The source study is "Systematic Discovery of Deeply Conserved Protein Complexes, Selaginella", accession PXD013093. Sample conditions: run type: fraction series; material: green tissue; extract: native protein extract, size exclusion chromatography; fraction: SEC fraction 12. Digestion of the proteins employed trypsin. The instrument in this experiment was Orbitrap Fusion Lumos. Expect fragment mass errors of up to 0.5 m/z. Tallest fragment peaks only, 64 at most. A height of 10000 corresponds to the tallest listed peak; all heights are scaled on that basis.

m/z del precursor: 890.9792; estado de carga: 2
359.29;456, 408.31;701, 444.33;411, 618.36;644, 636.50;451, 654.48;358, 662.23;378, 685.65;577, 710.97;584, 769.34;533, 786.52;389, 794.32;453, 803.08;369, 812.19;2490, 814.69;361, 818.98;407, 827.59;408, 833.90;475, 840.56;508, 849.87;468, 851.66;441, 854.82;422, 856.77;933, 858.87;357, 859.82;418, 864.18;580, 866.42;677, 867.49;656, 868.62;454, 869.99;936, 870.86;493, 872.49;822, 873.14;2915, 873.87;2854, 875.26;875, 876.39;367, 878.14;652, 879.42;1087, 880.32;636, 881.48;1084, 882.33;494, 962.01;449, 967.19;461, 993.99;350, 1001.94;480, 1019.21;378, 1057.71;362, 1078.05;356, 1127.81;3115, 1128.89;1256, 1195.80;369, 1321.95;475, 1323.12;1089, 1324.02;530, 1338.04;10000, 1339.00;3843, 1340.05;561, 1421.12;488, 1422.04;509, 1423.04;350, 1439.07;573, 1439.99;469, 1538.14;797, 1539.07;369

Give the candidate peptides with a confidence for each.
TGPSTPLPDMVTIQVPK (firm)

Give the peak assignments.
1338.04 y12, 1339.00 y12 isotope, 1127.81 y10, 812.19 y15++, 1128.89 y10 isotope, 1538.14 b15, 685.65 y6, 636.50 b7-H2O, 444.33 b5, 1539.07 b15 isotope, 654.48 b7

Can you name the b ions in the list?
b5, b7 and b15.

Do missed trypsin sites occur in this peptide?
Missed sites: 0.